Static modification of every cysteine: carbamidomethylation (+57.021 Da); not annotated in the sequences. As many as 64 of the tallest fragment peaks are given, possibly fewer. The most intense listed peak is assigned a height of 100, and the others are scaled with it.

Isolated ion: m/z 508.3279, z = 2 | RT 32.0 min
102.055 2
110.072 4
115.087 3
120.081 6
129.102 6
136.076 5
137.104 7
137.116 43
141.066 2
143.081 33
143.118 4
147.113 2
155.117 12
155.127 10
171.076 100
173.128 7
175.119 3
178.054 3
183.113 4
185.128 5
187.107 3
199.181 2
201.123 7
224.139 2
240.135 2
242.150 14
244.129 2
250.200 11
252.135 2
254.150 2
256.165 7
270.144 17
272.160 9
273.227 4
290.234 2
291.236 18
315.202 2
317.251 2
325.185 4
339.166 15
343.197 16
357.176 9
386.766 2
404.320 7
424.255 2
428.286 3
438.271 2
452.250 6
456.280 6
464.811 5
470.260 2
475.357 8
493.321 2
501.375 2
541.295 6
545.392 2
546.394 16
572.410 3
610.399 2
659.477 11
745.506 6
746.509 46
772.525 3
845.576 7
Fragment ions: none made
Likeliest peptide: none found

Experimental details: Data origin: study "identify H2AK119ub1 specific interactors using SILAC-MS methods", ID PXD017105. This one is from Homo sapiens. The study seeks nuclear proteins that bind specifically to nucleosomes carrying H2A lysine 119 monoubiquitination. Immobilised unmodified H2A or H2AK119ub1 mononucleosomes were incubated with SILAC light or heavy 293T nuclear extracts, and the pull-downs were combined and analysed in forward and label-swapped reverse experiments, each in duplicate. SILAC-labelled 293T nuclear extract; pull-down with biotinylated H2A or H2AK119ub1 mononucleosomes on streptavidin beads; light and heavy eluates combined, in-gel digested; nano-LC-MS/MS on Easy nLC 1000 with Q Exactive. Sample conditions: strain: HEK293T; material: nuclear extract pull-down; extract: mononucleosome pull-down, in-gel digest; bait: H2AK119ub1 mononucleosome and unmodified H2A mononucleosome mixed. The digesting enzyme was trypsin. MS2 spectra: HCD, acquired on Q Exactive.